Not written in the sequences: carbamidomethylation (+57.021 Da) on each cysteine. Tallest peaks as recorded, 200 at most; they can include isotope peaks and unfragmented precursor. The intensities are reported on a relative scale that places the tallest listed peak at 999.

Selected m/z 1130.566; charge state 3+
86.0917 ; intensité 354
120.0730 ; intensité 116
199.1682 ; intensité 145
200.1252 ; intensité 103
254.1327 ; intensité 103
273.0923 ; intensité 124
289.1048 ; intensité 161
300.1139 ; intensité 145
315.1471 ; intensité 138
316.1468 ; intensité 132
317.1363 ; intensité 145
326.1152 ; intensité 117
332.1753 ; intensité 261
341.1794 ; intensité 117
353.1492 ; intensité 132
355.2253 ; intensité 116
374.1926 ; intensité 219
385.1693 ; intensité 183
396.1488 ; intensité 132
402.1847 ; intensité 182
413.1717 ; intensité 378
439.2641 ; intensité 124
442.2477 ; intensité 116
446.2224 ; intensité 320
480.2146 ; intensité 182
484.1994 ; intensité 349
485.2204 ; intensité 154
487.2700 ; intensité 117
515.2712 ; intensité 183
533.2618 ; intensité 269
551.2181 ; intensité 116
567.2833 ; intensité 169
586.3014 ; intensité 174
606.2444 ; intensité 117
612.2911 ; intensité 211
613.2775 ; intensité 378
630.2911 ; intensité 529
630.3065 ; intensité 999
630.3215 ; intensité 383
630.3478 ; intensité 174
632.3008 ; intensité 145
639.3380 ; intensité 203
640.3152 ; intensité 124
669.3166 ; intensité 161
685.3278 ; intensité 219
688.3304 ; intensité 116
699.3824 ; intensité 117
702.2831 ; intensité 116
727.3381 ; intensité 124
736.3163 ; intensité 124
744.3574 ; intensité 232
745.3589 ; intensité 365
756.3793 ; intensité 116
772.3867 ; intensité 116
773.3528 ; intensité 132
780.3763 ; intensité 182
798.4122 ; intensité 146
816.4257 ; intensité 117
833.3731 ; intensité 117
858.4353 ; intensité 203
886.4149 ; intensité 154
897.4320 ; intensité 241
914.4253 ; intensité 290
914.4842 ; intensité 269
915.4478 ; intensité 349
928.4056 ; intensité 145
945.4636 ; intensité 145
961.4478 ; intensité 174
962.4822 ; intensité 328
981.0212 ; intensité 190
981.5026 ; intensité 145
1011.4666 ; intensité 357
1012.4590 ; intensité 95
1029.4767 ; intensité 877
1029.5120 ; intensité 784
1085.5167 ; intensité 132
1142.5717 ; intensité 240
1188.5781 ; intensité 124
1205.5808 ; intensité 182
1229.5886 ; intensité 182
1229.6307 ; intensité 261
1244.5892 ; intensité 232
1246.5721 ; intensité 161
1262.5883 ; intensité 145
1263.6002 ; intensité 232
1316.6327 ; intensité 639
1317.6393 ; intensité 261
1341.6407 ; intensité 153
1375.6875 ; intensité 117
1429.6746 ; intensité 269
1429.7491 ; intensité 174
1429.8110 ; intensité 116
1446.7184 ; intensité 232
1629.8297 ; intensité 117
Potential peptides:
1. LLSNTQSAFDQGIALSSNIISAVNSLN[+0.9840]PSNNAK, 90%
Modified residues: deamidation on N27; Elemental formula: C144H237N41O53; Theoretical neutral mass: 3388.7110 Da; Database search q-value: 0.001; Observed mass: 3388.676 Da; Residues whose order the peaks leave open: L1-F9, D10-Q11, L15-I19, A22-N24, N30-K33
Fragment matches: internal-N[+0.9840]PS (300.11), internal-SLN[+0.9840] (316.15), internal-PSNN (413.17), y4+ (446.22), y5-H2O+ (515.27), y5+ (533.26), y6-H2O+ (612.29), y6-NH3+ (613.28), y6+ (630.32), b6-H2O+ (639.34), b6-NH3+ (640.32), b7-NH3+ (727.34), y7+ (745.36), b8-NH3+ (798.41), y8+ (858.44), y9-NH3+ (928.41), y9+ (945.46), b9+ (962.48), b11-NH3+ (1188.58), b11+ (1205.58), y12+ (1229.63), b12-H2O+ (1244.59), b12+ (1262.59), y13+ (1316.63), y13+ 13C (1317.64), b13+ (1375.69), b14-NH3+ (1429.67), y14+ (1429.75), b14+ (1446.72), b16-NH3+ (1629.83)

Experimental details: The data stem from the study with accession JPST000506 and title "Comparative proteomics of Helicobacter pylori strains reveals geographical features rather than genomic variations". Experimental condition: organism: Helicobacter pylori. Proteolysis: trypsin.